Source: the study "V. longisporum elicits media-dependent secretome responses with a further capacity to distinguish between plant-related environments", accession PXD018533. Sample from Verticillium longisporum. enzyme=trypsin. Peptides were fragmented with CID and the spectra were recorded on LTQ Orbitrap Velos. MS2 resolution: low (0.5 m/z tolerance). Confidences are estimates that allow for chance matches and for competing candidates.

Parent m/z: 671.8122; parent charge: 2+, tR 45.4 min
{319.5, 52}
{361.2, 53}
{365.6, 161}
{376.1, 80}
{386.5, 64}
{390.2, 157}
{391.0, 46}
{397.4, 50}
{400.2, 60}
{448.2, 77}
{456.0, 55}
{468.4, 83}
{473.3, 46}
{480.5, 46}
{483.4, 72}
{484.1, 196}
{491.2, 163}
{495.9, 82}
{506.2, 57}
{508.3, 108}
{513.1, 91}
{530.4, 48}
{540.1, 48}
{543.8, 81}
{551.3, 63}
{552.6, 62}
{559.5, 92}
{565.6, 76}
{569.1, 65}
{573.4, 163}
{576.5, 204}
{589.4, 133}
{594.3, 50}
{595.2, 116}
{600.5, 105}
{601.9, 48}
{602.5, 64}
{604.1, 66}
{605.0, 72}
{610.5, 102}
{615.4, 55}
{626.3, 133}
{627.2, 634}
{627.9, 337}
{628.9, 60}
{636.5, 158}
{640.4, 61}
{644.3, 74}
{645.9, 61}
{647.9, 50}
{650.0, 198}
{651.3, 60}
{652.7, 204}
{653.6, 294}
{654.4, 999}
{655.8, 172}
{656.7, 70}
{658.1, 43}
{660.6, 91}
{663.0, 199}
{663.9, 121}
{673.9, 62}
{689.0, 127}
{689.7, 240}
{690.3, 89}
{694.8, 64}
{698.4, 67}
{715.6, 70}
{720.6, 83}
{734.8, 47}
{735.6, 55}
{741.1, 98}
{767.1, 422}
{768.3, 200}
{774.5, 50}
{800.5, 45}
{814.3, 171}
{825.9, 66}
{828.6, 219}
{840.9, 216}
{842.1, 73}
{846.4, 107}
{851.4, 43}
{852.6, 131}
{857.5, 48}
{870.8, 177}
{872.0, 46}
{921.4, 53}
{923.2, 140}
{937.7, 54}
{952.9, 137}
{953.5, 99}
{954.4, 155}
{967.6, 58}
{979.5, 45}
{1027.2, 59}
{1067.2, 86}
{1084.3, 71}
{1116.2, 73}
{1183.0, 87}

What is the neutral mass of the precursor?
Mass (neutral) 1341.610 Da, computed as (m/z − 1.00728) × 2.

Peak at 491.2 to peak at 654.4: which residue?
Gap: 163.2 | Match: tyrosine (Y) | Residue mass: 163.1

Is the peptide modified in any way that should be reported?
The answer is no.

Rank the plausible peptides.
1) LVYDYLGENDAA: 99%

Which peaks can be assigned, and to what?
390.2 is y4+ | 576.5 is y6+ | 852.6 is y8+ | 967.6 is y9+ | 491.2 is b4+ | 654.4 is b5+ | 953.5 is b8+ | 473.3 is b4-H2O+ | 636.5 is b5-H2O+ | 626.3 is a5+ | 663.0 is parent-H2O++

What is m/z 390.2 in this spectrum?
m/z 390.2 is y4+: the last 4 residues (NDAA), charge 1+.